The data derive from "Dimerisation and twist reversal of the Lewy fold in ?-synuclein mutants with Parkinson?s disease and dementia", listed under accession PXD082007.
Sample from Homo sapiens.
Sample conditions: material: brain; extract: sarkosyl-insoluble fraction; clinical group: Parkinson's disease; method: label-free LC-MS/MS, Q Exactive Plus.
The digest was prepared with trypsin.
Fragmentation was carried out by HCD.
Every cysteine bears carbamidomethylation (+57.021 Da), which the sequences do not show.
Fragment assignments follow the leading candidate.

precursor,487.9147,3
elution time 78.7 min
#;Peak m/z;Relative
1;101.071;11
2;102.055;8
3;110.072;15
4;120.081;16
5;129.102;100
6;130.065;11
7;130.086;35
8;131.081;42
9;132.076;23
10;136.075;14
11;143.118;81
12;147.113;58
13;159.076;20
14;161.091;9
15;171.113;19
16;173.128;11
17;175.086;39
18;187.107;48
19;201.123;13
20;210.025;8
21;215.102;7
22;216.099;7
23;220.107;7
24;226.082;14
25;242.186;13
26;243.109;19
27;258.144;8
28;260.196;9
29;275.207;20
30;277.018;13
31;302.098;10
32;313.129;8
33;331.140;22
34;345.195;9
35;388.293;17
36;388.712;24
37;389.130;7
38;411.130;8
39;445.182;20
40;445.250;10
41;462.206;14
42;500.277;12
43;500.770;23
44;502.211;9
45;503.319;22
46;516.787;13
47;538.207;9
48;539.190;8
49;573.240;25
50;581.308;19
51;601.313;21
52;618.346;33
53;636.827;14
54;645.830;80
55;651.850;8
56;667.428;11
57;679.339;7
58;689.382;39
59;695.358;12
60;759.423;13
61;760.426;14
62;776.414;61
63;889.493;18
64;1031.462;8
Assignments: 147.113 is y(1) +K, 275.207 is y(2) +K, 388.293 is y(3) +L, 503.319 is y(4) +D, 618.346 is y(5) +D, 689.382 is y(6) +A, 345.195 is y(6) 2+, 776.414 is y(7) +S, 388.712 is y(7) 2+, 889.493 is y(8) +L, 445.250 is y(8) 2+, 243.109 is b(2) +NQ, 445.182 is b(3) +W(+15.99), 573.240 is b(4) +Q, 129.102 is y(1)-H2O, 130.086 is y(1)-NH3, 601.313 is y(5)-NH3, 500.277 is y(9)-H2O 2+, 500.770 is y(9)-NH3 2+, 226.082 is b(2)-NH3, 302.098 is internal ADD, 389.130 is internal SADD, 101.071 is Imm-Q
Likeliest peptide: NQW(+15.99)QLSADDLKK
P(correct): 90%
PTMs: oxidation on W3; Calculated monoisotopic mass: 1460.7260 Da; Precursor error: -2.5 ppm; Matched intensity: 46%; Cleavages seen: 10 of 11; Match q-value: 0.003; Species: Homo sapiens; Observed mass: 1460.722 Da; Residues whose order the peaks leave open: N1-Q2